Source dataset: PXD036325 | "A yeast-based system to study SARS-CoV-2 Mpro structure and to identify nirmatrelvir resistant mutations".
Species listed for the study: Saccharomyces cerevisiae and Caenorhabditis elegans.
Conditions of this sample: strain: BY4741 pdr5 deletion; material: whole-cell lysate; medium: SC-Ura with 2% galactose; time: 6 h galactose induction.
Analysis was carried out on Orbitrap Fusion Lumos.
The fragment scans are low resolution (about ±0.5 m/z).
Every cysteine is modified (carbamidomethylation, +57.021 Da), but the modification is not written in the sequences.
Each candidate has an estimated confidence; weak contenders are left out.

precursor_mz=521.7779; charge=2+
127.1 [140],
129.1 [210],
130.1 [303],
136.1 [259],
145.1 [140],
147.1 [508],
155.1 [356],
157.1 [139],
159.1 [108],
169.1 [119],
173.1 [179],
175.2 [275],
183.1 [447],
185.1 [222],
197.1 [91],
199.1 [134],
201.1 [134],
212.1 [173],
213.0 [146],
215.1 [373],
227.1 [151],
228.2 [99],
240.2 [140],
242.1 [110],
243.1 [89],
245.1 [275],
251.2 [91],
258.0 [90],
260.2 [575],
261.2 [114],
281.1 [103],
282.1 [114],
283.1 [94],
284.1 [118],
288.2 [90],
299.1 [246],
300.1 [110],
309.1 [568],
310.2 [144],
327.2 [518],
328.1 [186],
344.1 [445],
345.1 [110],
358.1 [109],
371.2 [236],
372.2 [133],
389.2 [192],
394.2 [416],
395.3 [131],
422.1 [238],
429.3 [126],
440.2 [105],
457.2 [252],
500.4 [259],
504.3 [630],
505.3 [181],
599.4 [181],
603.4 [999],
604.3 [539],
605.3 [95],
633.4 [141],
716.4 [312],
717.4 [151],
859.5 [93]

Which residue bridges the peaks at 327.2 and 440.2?
A residue mass of 113.1, that of leucine or isoleucine (L/I), matches the observed gap of 113.0.

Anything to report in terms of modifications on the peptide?
Yes, report cyclisation to pyroglutamate on the N-terminus.

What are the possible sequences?
* [Gln->pyro-Glu]-QAGSIVDELK, near certain

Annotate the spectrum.
147.1  y1
260.2  y2
389.2  y3
504.3  y4
603.4  y5
716.4  y6
183.1  b2
240.2  b3
327.2  b4
440.2  b5
129.1  y1-H2O
130.1  y1-NH3
371.2  y3-H2O
309.1  b4-H2O
155.1  a2
212.1  a3
299.1  a4
505.3  y4+i
717.4  y6+i